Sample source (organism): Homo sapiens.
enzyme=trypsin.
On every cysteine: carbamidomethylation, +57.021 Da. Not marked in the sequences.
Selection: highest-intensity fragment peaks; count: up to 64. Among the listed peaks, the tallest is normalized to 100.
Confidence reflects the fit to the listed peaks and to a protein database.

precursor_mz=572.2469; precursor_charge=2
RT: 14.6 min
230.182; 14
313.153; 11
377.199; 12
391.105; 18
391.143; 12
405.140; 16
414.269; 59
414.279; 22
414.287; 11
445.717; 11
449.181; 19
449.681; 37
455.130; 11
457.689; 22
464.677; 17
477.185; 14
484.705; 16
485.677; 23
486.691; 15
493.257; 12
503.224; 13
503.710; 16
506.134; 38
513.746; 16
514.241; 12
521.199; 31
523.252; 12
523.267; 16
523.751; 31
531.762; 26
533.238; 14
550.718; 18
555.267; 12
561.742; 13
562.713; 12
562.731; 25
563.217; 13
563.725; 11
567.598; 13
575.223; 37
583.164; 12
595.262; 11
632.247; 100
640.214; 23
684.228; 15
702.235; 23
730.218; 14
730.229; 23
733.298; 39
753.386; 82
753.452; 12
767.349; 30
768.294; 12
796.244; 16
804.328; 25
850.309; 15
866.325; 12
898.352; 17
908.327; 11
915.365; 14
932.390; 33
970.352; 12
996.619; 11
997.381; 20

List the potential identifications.
* FY(ph)DSHPVAK, probability 0.98

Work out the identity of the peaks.
377.199: y7^2+ | 391.105: b2 | 405.140: b6-H2O^2+ | 414.269: y4 | 506.134: b3 | 523.252: precursor-H3PO4^2+ | 563.725: precursor-NH3^2+ | 730.218: b5 | 753.386: y7 | 908.327: b7-H2O | 997.381: b8

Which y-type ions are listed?
y4 and y7.

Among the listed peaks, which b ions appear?
b2, b3, b5 and b8.

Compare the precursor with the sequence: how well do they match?
Expected m/z 572.2472; deviation -0.5 ppm.

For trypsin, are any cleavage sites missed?
None present.